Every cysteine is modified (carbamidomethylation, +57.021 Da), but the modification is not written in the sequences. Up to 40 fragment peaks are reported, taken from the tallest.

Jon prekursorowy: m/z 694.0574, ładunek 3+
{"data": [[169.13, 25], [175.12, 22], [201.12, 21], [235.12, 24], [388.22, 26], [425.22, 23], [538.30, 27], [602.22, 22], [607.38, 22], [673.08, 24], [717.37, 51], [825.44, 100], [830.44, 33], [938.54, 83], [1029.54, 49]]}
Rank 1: HPPSLNAIAQLLSTVLYSR
Probability correct: 99%
Alternatives: none in contention
Formula: C94H154N26O27
Intensity explained: 79%
Cleavages seen: 9 of 18
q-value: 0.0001
From protein: Putative proteasome subunit beta type 1 (TGGT1_290005, S7VXS6)
Protein positions: 228-246
Measured neutral mass: 2079.150 Da
Peak assignments: y_1 175.12; y_3 425.22; y_4 538.30; y_7 825.44; y_8 938.54; b_2 235.12; b_7 717.37; b_8 830.44; b_10 1029.54; internal SL 201.12

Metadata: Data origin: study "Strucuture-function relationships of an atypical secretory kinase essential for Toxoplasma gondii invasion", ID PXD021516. Species sampled: Toxoplasma gondii GT1. Digested with trypsin. Note that the instrument was Q Exactive Plus.